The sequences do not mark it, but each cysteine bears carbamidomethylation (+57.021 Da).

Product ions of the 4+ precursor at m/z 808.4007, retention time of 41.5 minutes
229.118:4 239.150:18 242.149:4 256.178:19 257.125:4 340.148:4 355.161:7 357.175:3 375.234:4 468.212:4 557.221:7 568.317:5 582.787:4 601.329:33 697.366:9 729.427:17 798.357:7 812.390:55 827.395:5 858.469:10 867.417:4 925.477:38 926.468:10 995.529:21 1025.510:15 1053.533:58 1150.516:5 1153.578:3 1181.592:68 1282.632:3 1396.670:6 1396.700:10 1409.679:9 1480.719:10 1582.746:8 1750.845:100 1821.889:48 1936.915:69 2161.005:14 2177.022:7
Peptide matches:
1. VRPSQEDLQQIDAPAADNTWHEKPELSR | 0.99
Elemental formula: C138H216N42O48
Calculated mass: 3229.5752 Da
Mass error: -0.5 ppm
Share of listed intensity explained: 94%
Bond coverage: 20 of 27
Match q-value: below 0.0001
Organism: Sordaria macrospora
Stretches of unproven order: V1-R2, P3-Q5, A16-D17, P24-E25, L26-R28
Identified fragments:
mz,ion
229.118,DL internal
239.150,b2-NH3
242.149,LQ internal
256.178,b2
257.125,QQ internal
355.161,DAPA internal
357.175,DLQ internal
375.234,y3
557.221,PSQED internal
568.317,b5
582.787,b10-NH3^2
601.329,y5
697.366,b6
729.427,y6
812.390,b7
827.395,y14^2
858.469,y7
867.417,y15-NH3^2
925.477,b8
995.529,y8
1025.510,b19^2
1053.533,b9
1153.578,y20^2
1181.592,b10
1282.632,y10
1396.700,y11
1409.679,b12
1480.719,b13
1582.746,y13
1750.845,y15
1821.889,y16
1936.915,y17
2161.005,y19-NH3

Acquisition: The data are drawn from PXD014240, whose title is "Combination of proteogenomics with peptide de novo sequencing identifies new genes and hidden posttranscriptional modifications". Sample: Sordaria macrospora. The sample was digested using trypsin.